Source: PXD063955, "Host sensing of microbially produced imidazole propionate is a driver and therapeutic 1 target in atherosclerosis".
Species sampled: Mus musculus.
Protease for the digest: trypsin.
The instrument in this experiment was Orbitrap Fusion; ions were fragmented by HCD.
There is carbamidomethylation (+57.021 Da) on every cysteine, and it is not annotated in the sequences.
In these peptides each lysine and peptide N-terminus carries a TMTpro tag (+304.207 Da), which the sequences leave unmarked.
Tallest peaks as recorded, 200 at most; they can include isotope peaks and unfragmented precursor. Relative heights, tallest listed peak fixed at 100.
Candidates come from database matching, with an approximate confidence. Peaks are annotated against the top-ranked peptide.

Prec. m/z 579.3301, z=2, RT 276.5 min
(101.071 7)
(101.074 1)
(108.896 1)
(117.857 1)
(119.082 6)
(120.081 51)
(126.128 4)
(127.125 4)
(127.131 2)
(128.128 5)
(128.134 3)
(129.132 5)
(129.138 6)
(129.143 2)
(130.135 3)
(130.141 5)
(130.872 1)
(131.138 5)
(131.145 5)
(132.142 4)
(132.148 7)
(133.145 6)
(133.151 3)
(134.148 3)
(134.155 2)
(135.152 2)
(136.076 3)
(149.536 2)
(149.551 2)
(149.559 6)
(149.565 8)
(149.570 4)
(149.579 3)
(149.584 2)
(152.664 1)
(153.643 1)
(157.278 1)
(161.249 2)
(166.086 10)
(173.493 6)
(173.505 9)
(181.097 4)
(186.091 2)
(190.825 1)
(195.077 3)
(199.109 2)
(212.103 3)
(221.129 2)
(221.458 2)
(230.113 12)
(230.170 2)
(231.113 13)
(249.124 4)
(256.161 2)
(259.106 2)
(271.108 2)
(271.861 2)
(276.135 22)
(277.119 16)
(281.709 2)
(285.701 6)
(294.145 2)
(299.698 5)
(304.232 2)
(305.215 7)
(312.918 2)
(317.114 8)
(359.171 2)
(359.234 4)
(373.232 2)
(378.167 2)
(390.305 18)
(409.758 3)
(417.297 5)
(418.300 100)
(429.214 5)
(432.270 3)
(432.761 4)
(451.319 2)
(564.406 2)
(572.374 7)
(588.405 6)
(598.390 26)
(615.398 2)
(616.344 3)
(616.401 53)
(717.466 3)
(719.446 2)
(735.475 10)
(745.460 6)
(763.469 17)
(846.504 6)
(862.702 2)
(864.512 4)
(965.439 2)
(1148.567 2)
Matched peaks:
166.086,y1 +F
294.145,y2 +Q
418.300,b1 +L
616.401,b3 +PT
763.469,b4 +F
864.512,b5 +T
276.135,y2-H2O
277.119,y2-NH3
378.167,y3-NH3
598.390,b3-H2O
745.460,b4-H2O
846.504,b5-H2O
390.305,a1
588.405,a3
735.475,a4
181.097,int PT-H2O
199.109,int PT
212.103,int TQ-H2O
221.129,int TF-CO
230.113,int TQ
231.113,int TF-H2O
249.124,int TF
101.071,Imm-Q
120.081,Imm-F
305.215,tag ion
126.128,reporter ion
127.125,reporter ion
127.131,reporter ion
128.128,reporter ion
128.134,reporter ion
129.132,reporter ion
129.138,reporter ion
129.143,reporter ion
130.135,reporter ion
130.141,reporter ion
131.138,reporter ion
131.145,reporter ion
132.142,reporter ion
132.148,reporter ion
133.145,reporter ion
133.151,reporter ion
134.148,reporter ion
134.155,reporter ion
135.152,reporter ion
Proposed peptide: LPTFTQF
Est. probability: 0.95
PTMs: only the fixed ones | Theoretical neutral mass: 1156.6453 Da | Protein: N(4)-(beta-N-acetylglucosaminyl)-L-asparaginase (Aga, Q64191) | Protein positions: 320-326 | Species: Mus musculus | Peptide ends: one end was not made by the enzyme | Order not fixed by the main ion series: P2-T3